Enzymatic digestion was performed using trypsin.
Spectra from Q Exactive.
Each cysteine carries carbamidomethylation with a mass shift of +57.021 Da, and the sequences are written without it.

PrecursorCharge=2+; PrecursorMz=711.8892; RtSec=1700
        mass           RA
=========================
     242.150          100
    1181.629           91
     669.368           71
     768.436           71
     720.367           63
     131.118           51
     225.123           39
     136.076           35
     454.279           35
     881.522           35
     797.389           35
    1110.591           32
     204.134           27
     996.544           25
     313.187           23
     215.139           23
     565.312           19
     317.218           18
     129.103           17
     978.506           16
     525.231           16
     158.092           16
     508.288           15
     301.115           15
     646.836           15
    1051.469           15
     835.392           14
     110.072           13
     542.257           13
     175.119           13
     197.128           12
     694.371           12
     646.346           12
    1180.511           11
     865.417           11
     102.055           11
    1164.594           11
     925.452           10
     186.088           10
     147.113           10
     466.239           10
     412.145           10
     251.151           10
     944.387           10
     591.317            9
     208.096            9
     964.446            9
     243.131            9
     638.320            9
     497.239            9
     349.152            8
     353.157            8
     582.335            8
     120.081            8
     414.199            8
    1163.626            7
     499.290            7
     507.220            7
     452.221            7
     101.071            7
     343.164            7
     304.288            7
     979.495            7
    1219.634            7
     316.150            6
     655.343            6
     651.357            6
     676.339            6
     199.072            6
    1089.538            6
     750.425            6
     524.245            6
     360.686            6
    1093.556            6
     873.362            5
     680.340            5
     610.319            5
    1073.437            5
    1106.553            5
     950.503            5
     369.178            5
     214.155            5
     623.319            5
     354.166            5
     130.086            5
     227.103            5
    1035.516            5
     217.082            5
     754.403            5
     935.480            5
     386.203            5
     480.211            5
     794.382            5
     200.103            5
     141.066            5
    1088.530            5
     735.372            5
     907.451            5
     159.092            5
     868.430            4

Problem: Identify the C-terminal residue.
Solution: The residue is lysine (K).

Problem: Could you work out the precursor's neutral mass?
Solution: Using (m/z − 1.00728) × 2, the mass is 1421.764 Da.

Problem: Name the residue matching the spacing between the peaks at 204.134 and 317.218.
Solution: The match is leucine or isoleucine (L/I): gap 113.084, residue mass 113.084.

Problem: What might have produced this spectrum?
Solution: LQANDIVSQHLGK (0.99)

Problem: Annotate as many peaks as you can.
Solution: immonium Q 101.071 | immonium H 110.072 | y1-H2O 129.103 | y1-NH3 130.086 | y1 147.113 | internal-AN-CO 158.092 | internal-AN 186.088 | internal-QA 200.103 | y2 204.134 | a2 214.155 | b2-NH3 225.123 | b2 242.150 | internal-HL 251.151 | internal-AND 301.115 | b3 313.187 | y3 317.218 | internal-NDI 343.164 | internal-SQH 353.157 | internal-ANDI 414.199 | y4 454.279 | internal-SQHL 466.239 | b5-H2O 524.245 | b5-NH3 525.231 | b5 542.257 | y5-NH3 565.312 | y5 582.335 | y11^2 591.317 | b11^2 610.319 | b6-NH3 638.320 | y12-H2O^2 646.346 | y12-NH3^2 646.836 | y6-H2O 651.357 | b6 655.343 | y6 669.368 | y7-H2O 750.425 | b7 754.403 | y7 768.436 | y8 881.522 | y9 996.544 | b10-NH3 1089.538 | y10-NH3 1093.556 | b10 1106.553 | y10 1110.591 | y11-H2O 1163.626 | y11-NH3 1164.594 | y11 1181.629 | b11 1219.634
Probably co-isolated: ELESEDPDYAVR (2+, m/z 711.82): y1 175.119 | y4 508.288 | y5 623.319 | y6 720.367 | y7 835.392 | y9 1051.469 | y10 1180.511